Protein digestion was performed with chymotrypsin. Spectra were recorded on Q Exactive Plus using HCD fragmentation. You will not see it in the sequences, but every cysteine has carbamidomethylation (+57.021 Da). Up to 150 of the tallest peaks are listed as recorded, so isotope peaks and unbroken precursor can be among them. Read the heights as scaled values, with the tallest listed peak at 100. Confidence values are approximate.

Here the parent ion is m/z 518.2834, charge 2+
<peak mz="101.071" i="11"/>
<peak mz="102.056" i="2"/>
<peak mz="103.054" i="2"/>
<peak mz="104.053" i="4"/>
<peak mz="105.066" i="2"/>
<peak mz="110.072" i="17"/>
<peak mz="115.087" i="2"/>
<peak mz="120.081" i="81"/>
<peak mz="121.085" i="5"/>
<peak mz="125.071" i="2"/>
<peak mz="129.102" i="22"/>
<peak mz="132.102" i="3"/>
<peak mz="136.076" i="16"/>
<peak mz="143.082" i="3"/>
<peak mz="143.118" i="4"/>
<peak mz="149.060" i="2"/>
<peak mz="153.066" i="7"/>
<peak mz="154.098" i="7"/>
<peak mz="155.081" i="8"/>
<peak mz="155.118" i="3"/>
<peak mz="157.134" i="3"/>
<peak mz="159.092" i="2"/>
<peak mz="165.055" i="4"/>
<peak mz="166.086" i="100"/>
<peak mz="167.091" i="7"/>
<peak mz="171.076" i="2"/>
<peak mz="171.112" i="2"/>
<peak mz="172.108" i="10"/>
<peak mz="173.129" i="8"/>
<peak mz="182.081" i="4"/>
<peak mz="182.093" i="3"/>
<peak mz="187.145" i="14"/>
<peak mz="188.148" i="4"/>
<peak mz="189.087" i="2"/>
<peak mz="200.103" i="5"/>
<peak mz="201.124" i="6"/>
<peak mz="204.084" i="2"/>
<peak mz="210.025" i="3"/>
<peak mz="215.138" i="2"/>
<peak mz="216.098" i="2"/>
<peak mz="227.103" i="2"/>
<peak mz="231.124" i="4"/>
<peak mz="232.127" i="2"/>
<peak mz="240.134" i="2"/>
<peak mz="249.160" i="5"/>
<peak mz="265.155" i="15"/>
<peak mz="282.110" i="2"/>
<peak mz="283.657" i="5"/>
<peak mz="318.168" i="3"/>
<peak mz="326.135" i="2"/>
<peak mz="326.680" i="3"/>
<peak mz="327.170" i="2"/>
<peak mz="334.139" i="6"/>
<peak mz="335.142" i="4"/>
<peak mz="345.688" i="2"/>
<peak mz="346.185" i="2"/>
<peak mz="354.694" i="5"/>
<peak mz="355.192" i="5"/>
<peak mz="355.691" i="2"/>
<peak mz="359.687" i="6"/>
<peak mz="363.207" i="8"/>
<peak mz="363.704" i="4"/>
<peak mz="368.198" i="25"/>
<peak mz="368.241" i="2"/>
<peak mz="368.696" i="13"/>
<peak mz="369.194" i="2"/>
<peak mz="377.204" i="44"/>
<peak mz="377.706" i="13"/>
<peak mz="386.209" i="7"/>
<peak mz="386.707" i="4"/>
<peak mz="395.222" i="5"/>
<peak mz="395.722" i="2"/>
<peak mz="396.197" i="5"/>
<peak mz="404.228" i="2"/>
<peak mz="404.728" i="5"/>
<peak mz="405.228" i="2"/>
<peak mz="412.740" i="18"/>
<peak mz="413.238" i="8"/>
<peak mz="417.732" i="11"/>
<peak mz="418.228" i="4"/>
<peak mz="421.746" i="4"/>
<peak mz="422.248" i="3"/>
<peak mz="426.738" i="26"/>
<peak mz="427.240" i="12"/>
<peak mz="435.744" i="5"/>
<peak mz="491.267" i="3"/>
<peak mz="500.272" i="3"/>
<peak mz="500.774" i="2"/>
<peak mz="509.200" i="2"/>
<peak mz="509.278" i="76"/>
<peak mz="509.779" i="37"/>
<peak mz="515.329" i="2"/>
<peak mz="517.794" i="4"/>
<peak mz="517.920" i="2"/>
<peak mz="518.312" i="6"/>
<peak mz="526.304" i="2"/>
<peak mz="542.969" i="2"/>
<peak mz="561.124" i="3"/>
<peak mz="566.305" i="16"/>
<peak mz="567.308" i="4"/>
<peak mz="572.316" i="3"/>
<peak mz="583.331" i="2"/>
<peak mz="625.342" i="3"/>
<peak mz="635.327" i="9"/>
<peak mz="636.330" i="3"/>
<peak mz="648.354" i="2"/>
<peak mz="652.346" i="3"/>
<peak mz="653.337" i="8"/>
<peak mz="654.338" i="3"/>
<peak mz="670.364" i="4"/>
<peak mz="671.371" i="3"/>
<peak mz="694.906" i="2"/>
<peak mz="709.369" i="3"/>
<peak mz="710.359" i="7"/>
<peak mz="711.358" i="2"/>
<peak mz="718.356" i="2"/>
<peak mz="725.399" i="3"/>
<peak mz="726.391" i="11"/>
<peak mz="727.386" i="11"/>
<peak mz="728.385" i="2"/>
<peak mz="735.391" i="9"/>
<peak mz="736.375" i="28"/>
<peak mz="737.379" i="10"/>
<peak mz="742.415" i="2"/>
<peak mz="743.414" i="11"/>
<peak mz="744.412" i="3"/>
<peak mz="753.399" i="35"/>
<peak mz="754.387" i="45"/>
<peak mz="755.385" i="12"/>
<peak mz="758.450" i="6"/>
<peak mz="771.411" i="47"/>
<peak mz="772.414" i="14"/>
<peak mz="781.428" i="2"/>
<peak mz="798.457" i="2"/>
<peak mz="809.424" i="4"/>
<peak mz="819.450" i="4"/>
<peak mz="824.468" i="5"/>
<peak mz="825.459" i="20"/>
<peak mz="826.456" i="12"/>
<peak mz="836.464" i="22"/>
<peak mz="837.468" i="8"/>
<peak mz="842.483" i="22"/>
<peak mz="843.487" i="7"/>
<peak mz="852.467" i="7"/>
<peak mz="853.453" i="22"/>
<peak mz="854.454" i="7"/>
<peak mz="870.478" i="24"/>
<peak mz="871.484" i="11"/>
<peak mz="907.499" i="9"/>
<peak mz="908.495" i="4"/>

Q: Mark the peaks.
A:
- a1+, 101.07
- immonium F, 120.08
- immonium F iso1, 121.09
- internal LG-CO, 143.12
- y1+, 166.09
- y1+ iso1, 167.09
- internal ST-H2O, 171.08
- internal LG, 171.11
- a2+, 172.11
- internal TV-CO, 173.13
- b2-H2O+, 182.09
- internal ST, 189.09
- b2+, 200.10
- internal TV, 201.12
- y2+, 265.16
- b6-NH3++, 283.66
- b7-H2O++, 326.68
- b7-NH3++, 327.17
- b8-H2O++, 377.20
- b8-H2O++ iso1, 377.71
- b8++, 386.21
- b8++ iso1, 386.71
- b4-NH3+, 396.20
- b9-H2O++, 426.74
- b9-H2O++ iso1, 427.24
- b9++, 435.74
- prec-H2O++, 509.28
- prec-H2O++ iso1, 509.78
- b5+, 526.30
- b6-NH3+, 566.31
- b6-NH3+ iso1, 567.31
- b6+, 583.33
- b7-NH3+, 653.34
- b7-NH3+ iso1, 654.34
- b7+, 670.36
- b7+ iso1, 671.37
- a8+, 743.41
- a8+ iso1, 744.41
- b8-H2O+, 753.40
- b8-NH3+, 754.39
- b8-NH3+ iso1, 755.39
- b8+, 771.41
- b8+ iso1, 772.41
- y8+, 836.46
- y8+ iso1, 837.47
- a9+, 842.48
- a9+ iso1, 843.49
- b9-H2O+, 852.47
- b9-NH3+, 853.45
- b9-NH3+ iso1, 854.45
- b9+, 870.48
- b9+ iso1, 871.48
- y9+, 907.50
- y9+ iso1, 908.50

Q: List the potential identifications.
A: QAGRLGSTVF
Match confidence: 0.99
Alternatives: n/a

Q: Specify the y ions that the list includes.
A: y1, y2, y8 and y9.